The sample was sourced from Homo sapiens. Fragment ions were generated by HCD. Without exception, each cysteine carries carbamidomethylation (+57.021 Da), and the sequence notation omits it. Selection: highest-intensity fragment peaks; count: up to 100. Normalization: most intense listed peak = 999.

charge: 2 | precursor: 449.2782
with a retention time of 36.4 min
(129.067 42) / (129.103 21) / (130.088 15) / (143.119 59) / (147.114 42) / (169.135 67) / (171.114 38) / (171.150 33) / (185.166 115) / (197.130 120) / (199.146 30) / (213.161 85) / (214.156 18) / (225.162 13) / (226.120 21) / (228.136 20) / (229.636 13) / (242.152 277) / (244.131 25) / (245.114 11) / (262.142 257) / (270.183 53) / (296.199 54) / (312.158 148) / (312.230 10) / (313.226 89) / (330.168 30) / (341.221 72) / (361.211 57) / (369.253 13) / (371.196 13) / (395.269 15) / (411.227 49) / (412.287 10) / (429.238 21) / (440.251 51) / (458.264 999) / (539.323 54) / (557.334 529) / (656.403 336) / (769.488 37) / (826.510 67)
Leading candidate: AGLVVPVDK [99%]
Calculated monoisotopic mass: 896.5331 Da; Mass error: +9.7 ppm; Protein's organism: Homo sapiens; Precursor neutral mass: 896.542 Da; Order not fixed by the main ion series: none
Fragment ions: [(147.114, "y1"), (262.142, "y2"), (361.211, "y3"), (458.264, "y4"), (229.636, "y4++"), (557.334, "y5"), (656.403, "y6"), (769.488, "y7"), (826.510, "y8"), (129.067, "b2"), (242.152, "b3"), (341.221, "b4"), (129.103, "y1-H2O"), (130.088, "y1-NH3"), (244.131, "y2-H2O"), (245.114, "y2-NH3"), (440.251, "y4-H2O"), (539.323, "y5-H2O"), (214.156, "a3"), (313.226, "a4"), (143.119, "int(GL-CO)"), (169.135, "int(VP-CO)"), (171.114, "int(GL)"), (171.150, "int(VV-CO)"), (185.166, "int(LV-CO)"), (197.130, "int(VP)"), (199.146, "int(VV)"), (213.161, "int(LV)"), (270.183, "int(GLV)"), (296.199, "int(VVP)"), (312.158, "int(PVD)"), (312.230, "int(LVV)"), (369.253, "int(GLVV)"), (395.269, "int(VVPV)"), (411.227, "int(VPVD)")]